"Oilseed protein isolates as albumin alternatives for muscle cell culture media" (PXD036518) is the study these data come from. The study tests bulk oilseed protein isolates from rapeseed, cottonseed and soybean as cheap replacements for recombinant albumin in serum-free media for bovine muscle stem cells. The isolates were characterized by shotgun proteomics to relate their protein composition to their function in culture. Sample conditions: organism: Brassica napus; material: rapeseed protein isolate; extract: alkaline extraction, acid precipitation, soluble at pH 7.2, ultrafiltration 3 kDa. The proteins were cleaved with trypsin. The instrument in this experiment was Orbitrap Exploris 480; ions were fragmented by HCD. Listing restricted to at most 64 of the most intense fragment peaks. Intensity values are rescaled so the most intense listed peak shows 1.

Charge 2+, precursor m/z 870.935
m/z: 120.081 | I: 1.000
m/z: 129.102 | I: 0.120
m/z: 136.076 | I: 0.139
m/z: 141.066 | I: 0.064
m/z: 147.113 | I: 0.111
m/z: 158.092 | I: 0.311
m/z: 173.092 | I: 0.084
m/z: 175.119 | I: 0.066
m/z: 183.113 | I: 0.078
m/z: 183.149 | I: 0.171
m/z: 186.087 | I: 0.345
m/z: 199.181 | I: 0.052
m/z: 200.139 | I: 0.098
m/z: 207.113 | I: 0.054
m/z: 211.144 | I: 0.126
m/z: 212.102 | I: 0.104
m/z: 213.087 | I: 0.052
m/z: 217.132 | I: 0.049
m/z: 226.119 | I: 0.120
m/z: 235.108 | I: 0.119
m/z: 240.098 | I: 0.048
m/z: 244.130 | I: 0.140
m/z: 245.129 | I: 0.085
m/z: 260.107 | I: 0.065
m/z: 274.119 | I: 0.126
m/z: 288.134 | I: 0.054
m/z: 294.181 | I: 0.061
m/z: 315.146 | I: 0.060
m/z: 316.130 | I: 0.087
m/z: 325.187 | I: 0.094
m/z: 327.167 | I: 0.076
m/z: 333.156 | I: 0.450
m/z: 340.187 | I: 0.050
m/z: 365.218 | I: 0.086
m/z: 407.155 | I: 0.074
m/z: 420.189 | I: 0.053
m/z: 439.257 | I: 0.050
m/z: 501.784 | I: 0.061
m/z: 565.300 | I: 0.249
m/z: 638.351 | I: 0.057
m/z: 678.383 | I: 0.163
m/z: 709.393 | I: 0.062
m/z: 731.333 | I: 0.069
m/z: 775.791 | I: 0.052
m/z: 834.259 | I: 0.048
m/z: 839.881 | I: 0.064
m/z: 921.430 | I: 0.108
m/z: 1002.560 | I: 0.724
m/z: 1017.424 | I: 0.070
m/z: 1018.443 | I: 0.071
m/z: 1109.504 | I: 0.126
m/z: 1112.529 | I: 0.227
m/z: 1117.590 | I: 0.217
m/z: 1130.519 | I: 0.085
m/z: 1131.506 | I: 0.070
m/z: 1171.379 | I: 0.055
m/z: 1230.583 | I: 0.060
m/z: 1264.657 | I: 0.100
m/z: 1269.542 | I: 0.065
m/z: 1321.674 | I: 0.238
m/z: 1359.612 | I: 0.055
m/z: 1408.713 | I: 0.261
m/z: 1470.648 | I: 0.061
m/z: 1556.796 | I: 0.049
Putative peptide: NAFSGFDPNIIAEAFK
ID confidence: very strong, 99%
Alternatives: none
Elemental formula: C81H117N19O24; Calculated mass: 1739.8519 Da; Matched intensity: 64%; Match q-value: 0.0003; Precursor neutral mass: 1739.855 Da; Order not fixed by the main ion series: N1-A2, P8-I10, A12-E13
Fragment annotation: 147.113 [y1], 294.181 [y2], 365.218 [y3], 565.300 [y5], 678.383 [y6], 1002.560 [y9], 501.784 [y9++], 1117.590 [y10], 1264.657 [y11], 1321.674 [y12], 1408.713 [y13], 186.087 [b2], 333.156 [b3], 420.189 [b4], 129.102 [y1-H2O], 315.146 [b3-H2O], 316.130 [b3-NH3], 1230.583 [b12-NH3], 1359.612 [b13-NH3], 158.092 [a2], 207.113 [internal FS-CO], 212.102 [internal PN], 213.087 [internal DP], 235.108 [internal FS], 325.187 [internal PNI], 407.155 [internal SGFD], 638.351 [internal PNIIAE], 120.081 [F immonium]